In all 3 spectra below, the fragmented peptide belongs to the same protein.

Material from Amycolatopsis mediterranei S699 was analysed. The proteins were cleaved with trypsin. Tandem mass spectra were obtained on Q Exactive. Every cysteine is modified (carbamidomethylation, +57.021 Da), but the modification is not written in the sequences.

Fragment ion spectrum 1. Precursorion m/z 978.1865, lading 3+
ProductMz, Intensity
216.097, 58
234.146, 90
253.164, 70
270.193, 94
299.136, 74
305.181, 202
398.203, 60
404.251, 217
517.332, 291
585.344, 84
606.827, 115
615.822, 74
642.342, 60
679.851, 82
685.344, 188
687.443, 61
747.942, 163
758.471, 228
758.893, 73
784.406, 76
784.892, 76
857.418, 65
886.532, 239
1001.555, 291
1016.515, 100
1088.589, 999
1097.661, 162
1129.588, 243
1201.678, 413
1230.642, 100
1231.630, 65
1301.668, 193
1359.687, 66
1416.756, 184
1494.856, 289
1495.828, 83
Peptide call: LRPAFASDGTITAGSASQISDGAAAVIVASK
Assignment confidence: high
Alternative assignments: -
Peak annotations: [(216.097, "internal SQ"), (234.146, "y2"), (253.164, "b2-NH3"), (270.193, "b2"), (305.181, "y3"), (404.251, "y4"), (517.332, "y5"), (585.344, "b5"), (606.827, "b12-H2O(2+)"), (615.822, "b12(2+)"), (642.342, "b13-H2O(2+)"), (679.851, "b14(2+)"), (687.443, "y7"), (758.471, "y8"), (758.893, "b16(2+)"), (857.418, "b18-H2O(2+)"), (886.532, "y10"), (1001.555, "y11"), (1016.515, "b10"), (1088.589, "y12"), (1129.588, "b11"), (1201.678, "y13"), (1230.642, "b12"), (1301.668, "b13"), (1416.756, "y15")]

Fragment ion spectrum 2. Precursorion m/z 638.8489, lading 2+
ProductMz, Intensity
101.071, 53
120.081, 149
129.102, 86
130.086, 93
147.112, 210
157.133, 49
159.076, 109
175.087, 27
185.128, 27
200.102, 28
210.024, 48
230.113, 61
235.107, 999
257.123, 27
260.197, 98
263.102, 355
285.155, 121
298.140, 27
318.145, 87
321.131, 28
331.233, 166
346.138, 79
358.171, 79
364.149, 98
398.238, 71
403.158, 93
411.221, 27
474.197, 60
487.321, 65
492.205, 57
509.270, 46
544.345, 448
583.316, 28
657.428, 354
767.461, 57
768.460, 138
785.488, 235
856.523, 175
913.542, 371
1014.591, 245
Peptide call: DFTGAQLGGVAIK
Assignment confidence: high
Alternative assignments: -
Peak annotations: [(101.071, "Q immonium"), (120.081, "F immonium"), (129.102, "y1-H2O"), (130.086, "y1-NH3"), (147.112, "y1"), (157.133, "internal AI-CO"), (159.076, "internal TG"), (185.128, "internal AI"), (200.102, "internal AQ"), (230.113, "internal TGA"), (235.107, "a2"), (257.123, "internal GAQ"), (260.197, "y2"), (263.102, "b2"), (285.155, "internal GGVA"), (331.233, "y3"), (346.138, "b3-H2O"), (358.171, "internal TGAQ"), (364.149, "b3"), (403.158, "b4-H2O"), (474.197, "b5-H2O"), (487.321, "y5"), (492.205, "b5"), (544.345, "y6"), (657.428, "y7"), (768.460, "y8-NH3"), (785.488, "y8"), (856.523, "y9"), (913.542, "y10"), (1014.591, "y11")]

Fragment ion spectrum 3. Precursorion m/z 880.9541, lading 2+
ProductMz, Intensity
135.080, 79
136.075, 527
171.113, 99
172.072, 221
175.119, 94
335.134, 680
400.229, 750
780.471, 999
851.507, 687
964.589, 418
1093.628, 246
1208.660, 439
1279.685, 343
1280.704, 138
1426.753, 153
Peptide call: NGYFADEIAPVAIPQR
Assignment confidence: high
Alternative assignments: -
Peak annotations: [(136.075, "Y immonium"), (171.113, "internal VA"), (172.072, "b2"), (175.119, "y1"), (335.134, "b3"), (400.229, "y3"), (780.471, "y7"), (851.507, "y8"), (964.589, "y9"), (1093.628, "y10"), (1208.660, "y11"), (1279.685, "y12"), (1426.753, "y13")]

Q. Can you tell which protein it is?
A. Probable acetyl-CoA acetyltransferase (RAM_08015, A0A9R0U702).

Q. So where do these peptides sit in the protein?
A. DFTGAQLGGVAIK (23-35), NGYFADEIAPVAIPQR (192-207), LRPAFASDGTITAGSASQISDGAAAVIVASK (232-262).

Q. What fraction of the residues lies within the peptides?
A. Coverage by residue: 60 of 395 (15%).